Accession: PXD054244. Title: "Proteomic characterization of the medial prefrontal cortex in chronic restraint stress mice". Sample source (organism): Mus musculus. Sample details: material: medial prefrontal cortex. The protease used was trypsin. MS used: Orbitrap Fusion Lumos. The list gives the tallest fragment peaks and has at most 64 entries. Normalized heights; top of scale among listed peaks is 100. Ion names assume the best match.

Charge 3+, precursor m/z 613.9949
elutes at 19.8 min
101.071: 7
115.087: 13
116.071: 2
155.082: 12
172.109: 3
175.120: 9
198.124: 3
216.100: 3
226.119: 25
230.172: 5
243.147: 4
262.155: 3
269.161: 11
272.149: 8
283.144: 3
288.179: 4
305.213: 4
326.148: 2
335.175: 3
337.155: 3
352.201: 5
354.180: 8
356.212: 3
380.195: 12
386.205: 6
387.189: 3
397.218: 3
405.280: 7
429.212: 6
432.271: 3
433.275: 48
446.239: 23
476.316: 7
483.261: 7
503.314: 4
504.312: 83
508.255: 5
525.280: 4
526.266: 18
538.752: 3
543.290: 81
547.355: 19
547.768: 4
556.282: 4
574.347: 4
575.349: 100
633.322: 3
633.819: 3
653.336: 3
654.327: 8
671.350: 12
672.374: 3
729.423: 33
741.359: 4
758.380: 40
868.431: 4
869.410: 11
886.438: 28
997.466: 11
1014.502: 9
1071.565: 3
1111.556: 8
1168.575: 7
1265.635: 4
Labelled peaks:
ion	m/z
y1	175.120
y2	262.155
y4	446.239
y5	543.290
y5^2	272.149
y6	671.350
y7	758.380
y8	886.438
y9	1014.502
y10	1111.556
y10^2	556.282
y11	1168.575
y12	1265.635
y12^2	633.322
b1	433.275
b2	504.312
b3	575.349
b5	729.423
y4-NH3	429.212
y5-H2O	525.280
y5-NH3	526.266
y6-H2O	653.336
y6-NH3	654.327
y7-NH3	741.359
y8-H2O	868.431
y8-NH3	869.410
y9-NH3	997.466
y10-NH3^2	547.768
a1	405.280
a2	476.316
a3	547.355
internal PG	155.082
internal PQ-CO	198.124
internal QS	216.100
internal PQ	226.119
internal GPQ	283.144
internal PQQ	354.180
internal PGPQ	380.195
internal PGPQQ	508.255
imm. Q	101.071
cleaved tag	305.213
y12^2 13C	633.819
Candidates:
#1 [TMTpro]-QAAPGPQQSQPPSSR (0.99)
PTMs: a TMTpro tag on the N-terminus
Chemical formula: C71[13C]7H127N23[15N]2O26
Calculated monoisotopic mass: 1838.9560 Da
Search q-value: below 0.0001
From protein: Protein bassoon (Bsn, O88737)
Observed mass: 1838.963 Da
Residues whose order the peaks leave open: P12-S13